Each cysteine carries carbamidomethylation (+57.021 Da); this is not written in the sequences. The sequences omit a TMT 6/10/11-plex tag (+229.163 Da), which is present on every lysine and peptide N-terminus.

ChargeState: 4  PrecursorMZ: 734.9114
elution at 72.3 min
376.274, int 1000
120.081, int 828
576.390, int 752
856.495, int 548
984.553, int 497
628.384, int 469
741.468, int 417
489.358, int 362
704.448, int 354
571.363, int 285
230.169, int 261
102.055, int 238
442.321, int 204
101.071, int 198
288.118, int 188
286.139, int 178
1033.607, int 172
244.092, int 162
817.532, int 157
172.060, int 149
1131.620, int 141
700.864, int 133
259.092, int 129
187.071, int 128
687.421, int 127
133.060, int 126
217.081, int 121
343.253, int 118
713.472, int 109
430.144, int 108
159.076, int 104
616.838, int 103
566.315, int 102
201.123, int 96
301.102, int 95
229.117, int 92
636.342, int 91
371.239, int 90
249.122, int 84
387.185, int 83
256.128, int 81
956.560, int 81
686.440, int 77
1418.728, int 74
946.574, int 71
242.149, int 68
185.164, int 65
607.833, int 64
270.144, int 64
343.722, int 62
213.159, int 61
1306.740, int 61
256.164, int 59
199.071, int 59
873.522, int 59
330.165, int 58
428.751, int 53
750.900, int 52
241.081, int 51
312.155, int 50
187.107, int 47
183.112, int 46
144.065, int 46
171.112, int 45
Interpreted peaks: Q immonium at 101.071; E immonium at 102.055; F immonium at 120.081; internal TG at 159.076; internal GL at 171.112; internal IS-H2O at 183.112; internal VI-CO at 185.164; internal EG at 187.071; internal SV at 187.107; internal SE-H2O at 199.071; internal IS at 201.123; internal VI at 213.159; internal SE at 217.081; internal VE at 229.117; intact tag at 230.169; internal LQ at 242.149; internal DQ at 244.092; internal FT at 249.122; internal VEG at 286.139; internal TGE at 288.118; internal SEL-H2O at 312.155; internal SEL at 330.165; b1 at 343.253; y4-H2O++ at 343.722; y1 at 376.274; internal TGEV at 387.185; b2 at 442.321; y2 at 489.358; b3 at 571.363; y3 at 576.390; b4 at 628.384; y4-H2O at 686.440; y4-NH3 at 687.421; y4 at 704.448; a5 at 713.472; b5 at 741.468; y5 at 817.532; b6 at 856.495; y6 at 946.574; a7 at 956.560; b7 at 984.553; y7 at 1033.607; b8 at 1131.620; y10 at 1306.740; b11 at 1418.728
Call: LVEGLDQFTGEVISSVSELQSLK
Estimated probability: 0.99
Calculated monoisotopic mass: 2935.6160 Da
Precursor error: +0.2 ppm
Explained intensity: 85%
Protein: Midasin (MDN1, Q9NU22)
Protein positions: 4080-4102
Protein's organism: Homo sapiens
Residues the ladder does not order: T9-E11, V12-I13, S14-V16

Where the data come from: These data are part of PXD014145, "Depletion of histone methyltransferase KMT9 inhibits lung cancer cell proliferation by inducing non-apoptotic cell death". The sample is from Homo sapiens. Cells lysed in RapiGest/HEPES, reduced (DTT), alkylated (iodoacetamide), two-step trypsin digestion, iST desalting, TMT-10plex labelling, high-pH reversed-phase fractionation; nanoLC C18 on Q Exactive Plus, DDA top-10. Sample conditions: strain: A549; material: cells; time: 3 days after transfection; medium: DMEM with 10% fetal calf serum; mixed conditions: siControl and siKMT9alpha knock-down, 4 replicates each. Protease used: trypsin. The method of fragmentation was HCD.